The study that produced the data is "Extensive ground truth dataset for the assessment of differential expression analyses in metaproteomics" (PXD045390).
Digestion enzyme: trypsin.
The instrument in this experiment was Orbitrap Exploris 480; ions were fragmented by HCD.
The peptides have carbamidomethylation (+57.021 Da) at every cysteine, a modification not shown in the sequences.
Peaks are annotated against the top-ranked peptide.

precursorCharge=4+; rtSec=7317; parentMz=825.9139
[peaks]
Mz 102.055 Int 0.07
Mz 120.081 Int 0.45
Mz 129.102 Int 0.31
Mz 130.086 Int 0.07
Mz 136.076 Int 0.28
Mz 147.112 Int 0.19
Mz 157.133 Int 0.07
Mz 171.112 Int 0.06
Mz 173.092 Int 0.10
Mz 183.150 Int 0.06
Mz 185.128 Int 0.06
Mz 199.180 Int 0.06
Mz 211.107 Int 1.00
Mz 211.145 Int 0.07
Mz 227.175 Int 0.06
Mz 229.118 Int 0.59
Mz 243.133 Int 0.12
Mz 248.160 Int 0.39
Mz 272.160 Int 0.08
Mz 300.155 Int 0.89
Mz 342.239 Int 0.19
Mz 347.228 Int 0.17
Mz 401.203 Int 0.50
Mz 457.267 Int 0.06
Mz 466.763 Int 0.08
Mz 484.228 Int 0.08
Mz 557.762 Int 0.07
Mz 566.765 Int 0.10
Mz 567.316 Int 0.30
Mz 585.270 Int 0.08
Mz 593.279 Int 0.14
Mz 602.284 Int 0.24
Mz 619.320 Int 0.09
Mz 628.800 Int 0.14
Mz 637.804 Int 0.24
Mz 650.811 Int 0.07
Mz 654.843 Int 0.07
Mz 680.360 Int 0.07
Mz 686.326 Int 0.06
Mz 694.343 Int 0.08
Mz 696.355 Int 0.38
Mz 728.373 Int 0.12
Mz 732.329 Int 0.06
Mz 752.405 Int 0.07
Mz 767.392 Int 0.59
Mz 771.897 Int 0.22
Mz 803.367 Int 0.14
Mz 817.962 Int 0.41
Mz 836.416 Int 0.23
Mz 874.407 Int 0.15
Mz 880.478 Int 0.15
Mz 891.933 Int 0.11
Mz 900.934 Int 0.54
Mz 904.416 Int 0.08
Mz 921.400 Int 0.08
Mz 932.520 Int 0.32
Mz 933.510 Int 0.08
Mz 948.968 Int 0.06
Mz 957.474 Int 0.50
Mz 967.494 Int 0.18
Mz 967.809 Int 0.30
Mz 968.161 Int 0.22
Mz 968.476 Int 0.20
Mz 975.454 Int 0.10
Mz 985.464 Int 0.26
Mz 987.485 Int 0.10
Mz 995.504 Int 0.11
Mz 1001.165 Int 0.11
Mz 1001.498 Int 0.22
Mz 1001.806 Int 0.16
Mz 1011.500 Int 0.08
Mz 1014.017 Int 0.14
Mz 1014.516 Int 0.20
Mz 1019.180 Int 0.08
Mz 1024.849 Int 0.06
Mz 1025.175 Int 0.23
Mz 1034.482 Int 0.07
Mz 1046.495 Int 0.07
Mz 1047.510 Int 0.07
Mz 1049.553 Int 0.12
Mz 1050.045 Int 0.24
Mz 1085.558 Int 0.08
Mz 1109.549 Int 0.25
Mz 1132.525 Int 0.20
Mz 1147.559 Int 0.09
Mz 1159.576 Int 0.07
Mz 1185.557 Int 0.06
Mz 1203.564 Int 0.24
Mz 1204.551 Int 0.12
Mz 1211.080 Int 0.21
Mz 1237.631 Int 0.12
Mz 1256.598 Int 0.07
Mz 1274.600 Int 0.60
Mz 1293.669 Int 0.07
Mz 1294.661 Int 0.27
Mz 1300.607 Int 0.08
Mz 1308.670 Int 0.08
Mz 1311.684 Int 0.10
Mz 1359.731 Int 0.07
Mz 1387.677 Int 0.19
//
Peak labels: {"b(2)-H2O": 211.11, "b(3)": 300.16, "b(12)": 1274.60, "y(7)": 767.39, "b(2)": 229.12, "y(16)²⁺": 900.93, "b(4)": 401.20, "y(17)²⁺": 957.47, "F immonium": 120.08, "y(2)": 248.16, "y(6)": 696.36, "y(1)-H2O": 129.10, "y(5)": 567.32, "Y immonium": 136.08, "b(9)": 985.46, "y(10)": 1109.55, "b(12)²⁺": 637.80, "b(11)": 1203.56, "b(11)²⁺": 602.28, "y(15)²⁺": 836.42, "y(28)³⁺ 13C": 1025.18, "y(14)²⁺": 771.90, "y(27)³⁺ 13C": 1001.50, "b(22)²⁺": 1211.08, "y(18)²⁺ 13C": 1014.52, "b(10)": 1132.53, "y(1)": 147.11, "b(13)": 1387.68, "y(3)": 347.23, "y(8)": 880.48, "y(18)²⁺": 1014.02, "b(12)-H2O²⁺": 628.80, "b(11)-H2O²⁺": 593.28, "y(13)²⁺": 728.37, "y(11)": 1237.63, "LE internal": 243.13, "y(16)-H2O²⁺": 891.93, "y(27)³⁺": 1001.17, "y(9)": 995.50, "b(10)²⁺": 566.77, "AT internal": 173.09, "y(11)²⁺": 619.32, "y(12)": 1308.67, "a(3)": 272.16, "b(13)²⁺": 694.34, "b(9)-H2O²⁺": 484.23, "b(10)-H2O²⁺": 557.76, "a(1)": 102.06, "y(1)-NH3": 130.09, "y(12)²⁺": 654.84, "b(12)-H2O": 1256.60, "AL-CO internal": 157.13, "PSREDF internal": 732.33, "y(28)³⁺": 1024.85, "VA internal": 171.11, "AL internal": 185.13, "y(17)-NH3²⁺": 948.97, "b(11)-H2O": 1185.56, "LL-CO internal": 199.18, "LL internal": 227.18}
Peptide candidates:
  (+42.01)-SVATPSREDFAALLEESFAKNDLAEGYVTK (confidence 99%)
Modified residues: acetylation on the N-terminus | Elemental formula: C146H226N36O51 | Calculated monoisotopic mass: 3299.6198 Da | Mass error: +2.0 ppm | Order taken from the database: S1-V2, P5-D9, G26-Y27